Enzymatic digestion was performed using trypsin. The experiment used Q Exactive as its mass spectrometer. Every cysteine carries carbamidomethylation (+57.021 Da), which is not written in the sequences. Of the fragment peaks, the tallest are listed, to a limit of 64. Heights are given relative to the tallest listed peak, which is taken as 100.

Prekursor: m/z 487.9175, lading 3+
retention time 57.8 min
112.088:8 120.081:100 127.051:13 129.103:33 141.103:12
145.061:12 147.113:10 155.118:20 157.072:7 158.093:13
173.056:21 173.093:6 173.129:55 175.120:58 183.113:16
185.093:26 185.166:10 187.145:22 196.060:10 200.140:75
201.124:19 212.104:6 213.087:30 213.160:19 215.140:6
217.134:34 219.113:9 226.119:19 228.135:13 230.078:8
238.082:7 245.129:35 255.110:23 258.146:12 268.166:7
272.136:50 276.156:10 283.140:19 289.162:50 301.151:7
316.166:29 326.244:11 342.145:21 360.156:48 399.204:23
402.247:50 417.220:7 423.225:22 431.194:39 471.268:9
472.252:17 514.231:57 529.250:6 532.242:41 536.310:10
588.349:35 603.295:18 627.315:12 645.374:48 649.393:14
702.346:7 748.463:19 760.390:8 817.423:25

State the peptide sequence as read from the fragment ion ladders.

Precursor record: m/z 487.9175 | charge 3+ | neutral mass 1460.731 Da.

The y-ion series, read from the C-terminus, with a start of 19.018 (water plus a proton):
y1 175.120: +156.102 = R
y2 289.162: +114.042 = N
y3 402.247: +113.085 = L/I
y5 588.349: +186.102 = tentatively S + V, order unknown
y6 645.374: +57.025 = G
y7 760.390: +115.016 = possibly D
y8 817.423: +57.033 = G
Between the last y ion and the whole peptide (MH+): 644.31 = an open gap

b ladder as read from the N-terminus, with a proton (1.007) as the base:
b2 213.087: +212.080 = tentatively D + P, order unknown
b3 360.156: +147.069 = F
b4 431.194: +71.038 = A
b5 532.242: +101.048 = T
b7 702.346: +170.104 = tentatively A + V, or G + L/I, order unknown

b 532.242 plus y 817.423 differs from the neutral mass plus two protons by 113.08 = L/I

Partial sequence: [212.080]FATLG[115.016]G[186.102]LNR. L stands for leucine or isoleucine, which have the same mass.

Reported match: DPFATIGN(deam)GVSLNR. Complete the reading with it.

212.080 Da is DP, whose residues add up to 212.080.
115.016 Da is N(deam), whose residues add up to 115.027.
186.102 Da is VS, whose residues add up to 186.100.
Calculated mass 1460.726 Da; observed 1460.731 Da.

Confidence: confident, 99%
Fragment annotation:
mz,ion
112.088,Imm-R-NH3
120.081,Imm-F
145.061,internal GN(deam)-CO
158.093,y1-NH3
173.056,internal GN(deam)
173.093,internal AT
173.129,internal SL-CO
175.120,y1
183.113,internal SL-H2O
185.093,a2
187.145,internal TI-CO
200.140,internal LN-CO
201.124,internal SL
213.087,b2
215.140,internal TI
217.134,internal PF-CO
219.113,internal FA
228.135,internal LN
230.078,internal GN(deam)G
245.129,internal PF
272.136,y2-NH3
289.162,y2
316.166,internal PFA
342.145,b3-H2O
360.156,b3
402.247,y3
417.220,y12³⁺
431.194,b4
471.268,y4-H2O
472.252,y4-NH3
514.231,b5-H2O
532.242,b5
588.349,y5
627.315,b6-H2O
645.374,y6
702.346,b7
760.390,y7
817.423,y8